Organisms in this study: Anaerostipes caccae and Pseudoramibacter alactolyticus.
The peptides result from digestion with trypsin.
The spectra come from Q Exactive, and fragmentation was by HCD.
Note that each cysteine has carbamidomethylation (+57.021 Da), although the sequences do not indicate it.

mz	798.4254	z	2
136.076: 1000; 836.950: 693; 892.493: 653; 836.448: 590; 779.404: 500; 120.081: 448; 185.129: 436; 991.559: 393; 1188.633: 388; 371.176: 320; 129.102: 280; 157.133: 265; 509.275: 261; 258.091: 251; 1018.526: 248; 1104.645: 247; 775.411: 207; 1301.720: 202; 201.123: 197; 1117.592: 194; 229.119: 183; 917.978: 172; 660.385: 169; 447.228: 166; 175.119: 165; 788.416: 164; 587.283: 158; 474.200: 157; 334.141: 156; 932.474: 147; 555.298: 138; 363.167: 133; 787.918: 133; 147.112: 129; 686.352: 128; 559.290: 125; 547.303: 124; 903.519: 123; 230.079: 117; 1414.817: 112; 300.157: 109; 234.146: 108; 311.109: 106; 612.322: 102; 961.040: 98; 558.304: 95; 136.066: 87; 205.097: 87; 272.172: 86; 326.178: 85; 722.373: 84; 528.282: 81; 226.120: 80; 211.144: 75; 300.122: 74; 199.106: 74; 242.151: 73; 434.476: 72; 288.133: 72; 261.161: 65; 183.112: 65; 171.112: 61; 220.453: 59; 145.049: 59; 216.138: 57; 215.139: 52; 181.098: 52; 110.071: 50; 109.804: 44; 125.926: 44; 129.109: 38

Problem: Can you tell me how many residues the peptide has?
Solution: The peptide is 15 residues long.

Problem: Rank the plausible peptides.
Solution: GTFGELVIGNVFQSK (99%)

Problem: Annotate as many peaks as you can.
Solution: 892.49 = y8; 779.40 = y7; 120.08 = imm(F); 991.56 = y9; 129.10 = y1-18; 509.28 = y4; 1104.65 = y10; 447.23 = FGEL internal; 587.28 = b6-18; 474.20 = b5-18; 334.14 = FGE internal; 363.17 = b4; 147.11 = y1; 686.35 = b7-18; 300.16 = GEL internal; 234.15 = y2; 722.37 = y6; 288.13 = b3-18; 216.14 = y2-18

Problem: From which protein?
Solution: Lipoprotein (ANACAC_01032, B0MBL1, Anaerostipes caccae), residues 276 to 290.

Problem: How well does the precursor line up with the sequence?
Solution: Calculated m/z 798.4250 implies an error of +0.5 ppm.